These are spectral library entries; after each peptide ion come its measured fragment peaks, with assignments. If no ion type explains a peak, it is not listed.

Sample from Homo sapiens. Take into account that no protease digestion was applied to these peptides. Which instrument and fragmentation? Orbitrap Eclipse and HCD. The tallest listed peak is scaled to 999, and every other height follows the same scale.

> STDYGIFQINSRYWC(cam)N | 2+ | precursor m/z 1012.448
120.080 150 immonium F
136.075 246 immonium Y
159.091 118 immonium W
171.076 194 b2-H2O
189.084 77 b2
221.091 120 internal YG
276.066 93 y2-NH3
276.133 234 internal FQ
286.102 310 b3-H2O
293.090 394 y2
304.112 288 b3
336.118 240 internal DYG
479.167 75 y3
506.186 182 b5-H2O
524.202 281 b5
609.287 100 a6
637.279 200 b6
784.344 96 b7
798.319 72 y5
885.378 214 y6
982.379 195 y7-NH3
999.410 583 y7
1007.487 106 b9-H2O
1095.471 117 y8-NH3
1112.490 438 y8
1223.503 253 y9-NH3
1240.543 453 y9
1370.581 315 y10-NH3
1382.664 97 b12
1387.614 999 y10
1500.685 124 y11
1540.663 144 y12-NH3
1545.708 130 b13
1557.707 307 y12
1703.817 128 a14
1731.838 142 b14
Est. probability: 0.99

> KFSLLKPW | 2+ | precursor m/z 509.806
120.079 69 immonium F
159.090 65 immonium W
173.126 45 internal SL-CO
201.121 126 internal SL
205.095 89 y1
235.106 30 internal FS
242.184 237 internal LK
248.173 37 a2
258.158 84 b2-H2O
259.145 61 b2-NH3
276.169 124 b2
284.138 25 y2-H2O
302.148 999 y2
314.205 115 internal SLL
330.179 225 internal FSL-H2O
346.173 39 b3-NH3
348.189 146 internal FSL
363.205 29 b3
407.765 51 b7++
412.228 21 y3-H2O
430.243 174 y3
448.286 40 a4
459.257 36 b4-NH3
461.273 109 internal FSLL
476.282 60 b4
500.801 76 parent-H2O++
501.293 239 parent-NH3++
561.375 86 a5
571.354 34 b5-H2O
572.342 40 b5-NH3
589.366 148 b5
656.400 54 y5
699.452 19 b6-H2O
700.441 22 b6-NH3
717.461 205 b6
743.439 370 y6
890.506 262 y7
Est. probability: 0.99